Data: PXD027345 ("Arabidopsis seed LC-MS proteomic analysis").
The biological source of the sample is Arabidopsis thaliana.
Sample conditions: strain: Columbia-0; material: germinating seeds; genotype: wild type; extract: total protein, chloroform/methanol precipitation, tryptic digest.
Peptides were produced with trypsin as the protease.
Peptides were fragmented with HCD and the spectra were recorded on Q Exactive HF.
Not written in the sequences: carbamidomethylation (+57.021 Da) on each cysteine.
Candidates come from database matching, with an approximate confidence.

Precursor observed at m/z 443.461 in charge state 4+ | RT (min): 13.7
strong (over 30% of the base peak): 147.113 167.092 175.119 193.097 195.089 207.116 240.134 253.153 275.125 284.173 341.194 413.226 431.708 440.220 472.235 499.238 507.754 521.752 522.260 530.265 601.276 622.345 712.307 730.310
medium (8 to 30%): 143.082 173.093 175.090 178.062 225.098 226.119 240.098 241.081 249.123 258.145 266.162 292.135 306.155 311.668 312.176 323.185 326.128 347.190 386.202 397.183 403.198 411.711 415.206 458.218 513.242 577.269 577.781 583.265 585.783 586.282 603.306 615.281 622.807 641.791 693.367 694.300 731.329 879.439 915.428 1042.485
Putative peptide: KEQLGHEGYQEMGHK (confidence 99%)
PTMs: none; Formula: C75H115N23O25S; Intensity explained: 50%; Observed mass: 1769.815 Da
Matched peaks:
147.113,y1
284.173,y2
341.194,y3
472.235,y4
601.276,y5
258.145,b2
386.202,b3
693.367,b6
347.190,b6 2+
411.711,b7 2+
879.439,b8
440.220,b8 2+
1042.485,b9
521.752,b9 2+
585.783,b10 2+
266.162,y2-H2O
323.185,y3-H2O
583.265,y5-H2O
292.135,y5-H2O 2+
712.307,y6-NH3
240.134,b2-H2O
403.198,b7-NH3 2+
431.708,b8-NH3 2+
513.242,b9-NH3 2+
577.269,b10-NH3 2+
641.791,b11-NH3 2+
167.092,internal-GH-CO
195.089,internal-GH
326.128,internal-MGH
586.282,b10 2+ isotope